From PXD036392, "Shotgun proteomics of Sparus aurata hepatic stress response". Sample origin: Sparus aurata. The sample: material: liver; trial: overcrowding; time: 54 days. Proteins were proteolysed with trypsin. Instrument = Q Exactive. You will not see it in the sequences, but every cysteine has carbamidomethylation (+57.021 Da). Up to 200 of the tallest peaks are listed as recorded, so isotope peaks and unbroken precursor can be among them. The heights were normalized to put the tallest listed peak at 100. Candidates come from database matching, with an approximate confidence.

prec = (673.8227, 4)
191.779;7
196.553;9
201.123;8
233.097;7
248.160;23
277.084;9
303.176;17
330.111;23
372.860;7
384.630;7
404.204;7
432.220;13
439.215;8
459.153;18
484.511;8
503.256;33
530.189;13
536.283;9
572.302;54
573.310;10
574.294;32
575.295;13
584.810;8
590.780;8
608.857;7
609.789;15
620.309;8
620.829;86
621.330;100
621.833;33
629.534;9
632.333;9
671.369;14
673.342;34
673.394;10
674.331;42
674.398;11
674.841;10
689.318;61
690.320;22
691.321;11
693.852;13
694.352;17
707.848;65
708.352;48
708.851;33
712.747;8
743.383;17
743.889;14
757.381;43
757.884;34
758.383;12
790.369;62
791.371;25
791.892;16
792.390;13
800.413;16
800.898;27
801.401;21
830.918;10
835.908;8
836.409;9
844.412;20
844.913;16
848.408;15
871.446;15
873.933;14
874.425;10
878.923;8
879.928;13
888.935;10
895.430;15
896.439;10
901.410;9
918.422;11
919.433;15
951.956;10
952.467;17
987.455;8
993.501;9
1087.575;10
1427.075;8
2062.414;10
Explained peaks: y2 (303.176), y3 (432.220), b12^3 (439.215), y4 (503.256), y5 (574.294), y5 M+1 (575.295), b11^2 (609.789), y6 (689.318), y6 M+1 (690.320), y6 M+2 (691.321), b13^2 (707.848), b13^2 M+1 (708.352), b13^2 M+2 (708.851), b14^2 (757.381), b14^2 M+1 (757.884), b14^2 M+2 (758.383), y7 (790.369), y7 M+1 (791.371), b15-18^2 (791.892), b15-18^2 M+1 (792.390), b15^2 (800.898), b15^2 M+1 (801.401), b16-17^2 (835.908), b16-17^2 M+1 (836.409), b16^2 (844.412), b16^2 M+1 (844.913), b17-18^2 (878.923), y8-17 (901.410), y8 (918.422), b18^2 (951.956), y9-18 (987.455)
Leading candidate: RGETTEETSRAPVVSSSQTDAAEQR
Probability correct: 99%
Mods: none
Chemical formula: C106H178N36O46
Calculated mass: 2691.2696 Da
Mass error: -2.9 ppm
Cleavages seen: 13 of 24
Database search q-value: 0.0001
Protein: Organic cation transporter-like protein 2 (slc22a18, A0A671VMA1)
Position in protein: 4-28
Residues whose order the peaks leave open: R1-A11, Q24-R25